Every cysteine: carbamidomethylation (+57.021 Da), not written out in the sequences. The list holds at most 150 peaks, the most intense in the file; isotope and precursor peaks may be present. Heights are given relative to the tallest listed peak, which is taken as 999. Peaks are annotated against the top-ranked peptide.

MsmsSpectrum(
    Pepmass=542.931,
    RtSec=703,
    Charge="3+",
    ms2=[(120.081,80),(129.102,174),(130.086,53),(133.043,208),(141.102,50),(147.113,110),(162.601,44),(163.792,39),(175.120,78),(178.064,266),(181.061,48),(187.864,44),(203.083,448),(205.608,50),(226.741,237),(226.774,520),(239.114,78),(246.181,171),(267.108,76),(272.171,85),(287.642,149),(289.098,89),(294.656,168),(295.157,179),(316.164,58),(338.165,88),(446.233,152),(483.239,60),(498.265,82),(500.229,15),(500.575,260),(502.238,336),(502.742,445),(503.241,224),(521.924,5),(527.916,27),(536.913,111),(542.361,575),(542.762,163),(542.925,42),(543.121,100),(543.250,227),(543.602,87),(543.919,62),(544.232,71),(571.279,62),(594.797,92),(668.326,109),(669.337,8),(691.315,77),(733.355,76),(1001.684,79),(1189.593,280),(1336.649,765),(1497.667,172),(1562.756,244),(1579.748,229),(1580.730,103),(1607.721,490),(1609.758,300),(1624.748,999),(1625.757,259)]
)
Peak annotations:
- 147.113: y1
- 246.181: y2
- 498.265: y4
- 267.108: b2
- 287.642: b5(2+)
- 338.165: b6(2+)
- 691.315: b12(2+)
- 129.102: y1-H2O
- 130.086: y1-NH3
- 239.114: a2
Sequence: HELGHTLGM(+15.99)HHDVK - fairly confident
Modifications: oxidation on M9
Bonds covered: 6 of 13
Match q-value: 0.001
Precursor neutral mass: 1625.771 Da
Order not fixed by the main ion series: H1-E2, L3-H5, L7-H10, H11-D12

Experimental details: Proteolysis was carried out with trypsin. The mass spectrometer used for acquisition was Orbitrap Exploris 480.